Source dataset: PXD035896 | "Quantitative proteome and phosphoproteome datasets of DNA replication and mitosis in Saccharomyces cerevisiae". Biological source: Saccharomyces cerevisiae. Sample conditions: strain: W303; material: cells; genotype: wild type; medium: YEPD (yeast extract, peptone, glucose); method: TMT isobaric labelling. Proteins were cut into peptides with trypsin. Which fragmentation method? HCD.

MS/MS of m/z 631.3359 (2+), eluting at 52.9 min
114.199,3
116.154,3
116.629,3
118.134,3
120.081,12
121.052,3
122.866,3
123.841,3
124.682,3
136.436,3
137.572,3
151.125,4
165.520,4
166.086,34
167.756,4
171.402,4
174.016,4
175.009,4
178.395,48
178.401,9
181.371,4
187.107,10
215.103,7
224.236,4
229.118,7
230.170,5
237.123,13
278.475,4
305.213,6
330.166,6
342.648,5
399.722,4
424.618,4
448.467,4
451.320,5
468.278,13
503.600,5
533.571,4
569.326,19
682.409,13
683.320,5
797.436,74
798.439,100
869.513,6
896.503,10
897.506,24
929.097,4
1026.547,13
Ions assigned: 166.086 [y1 +F]; 237.123 [y2 +A]; 468.278 [b1 +[TMTpro]-Y]; 569.326 [b2 +T]; 682.409 [b3 +L]; 797.436 [b4 +D]; 896.503 [b5 +V]; 330.166 [int. TLD]; 120.081 [Imm-F]; 305.213 [intact tag]
Assignment: [TMTpro]-YTLDVEAF, probability 99%
Modified residues: a TMTpro tag on the N-terminus
Error: +0.8 ppm
Intensity explained: 37%
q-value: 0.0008
Observed mass: 1260.657 Da
Peptide ends: one end was not made by the enzyme